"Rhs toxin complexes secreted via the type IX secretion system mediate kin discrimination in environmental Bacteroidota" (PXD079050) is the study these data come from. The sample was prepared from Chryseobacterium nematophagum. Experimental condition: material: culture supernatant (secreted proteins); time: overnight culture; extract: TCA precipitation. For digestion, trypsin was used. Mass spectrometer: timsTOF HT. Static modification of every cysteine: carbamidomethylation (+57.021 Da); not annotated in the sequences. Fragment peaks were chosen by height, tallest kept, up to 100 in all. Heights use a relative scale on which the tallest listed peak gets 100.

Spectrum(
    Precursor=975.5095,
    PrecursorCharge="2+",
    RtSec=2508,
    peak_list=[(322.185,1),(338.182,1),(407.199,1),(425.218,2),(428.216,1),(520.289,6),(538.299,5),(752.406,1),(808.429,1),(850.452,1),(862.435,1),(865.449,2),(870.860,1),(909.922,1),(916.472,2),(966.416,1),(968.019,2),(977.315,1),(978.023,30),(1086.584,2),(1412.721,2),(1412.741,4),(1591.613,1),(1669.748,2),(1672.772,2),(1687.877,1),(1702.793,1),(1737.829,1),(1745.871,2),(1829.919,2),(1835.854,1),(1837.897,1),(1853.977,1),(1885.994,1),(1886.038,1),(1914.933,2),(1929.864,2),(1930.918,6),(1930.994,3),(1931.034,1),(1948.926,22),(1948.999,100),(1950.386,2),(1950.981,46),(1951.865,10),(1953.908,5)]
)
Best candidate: SHLSIPNNPTLGGVLQM(ox)R, 0.60
Ion assignments: [(338.182, "b3"), (407.199, "b4-H2O"), (425.218, "b4"), (520.289, "b5-H2O"), (538.299, "b5"), (1412.741, "y13")]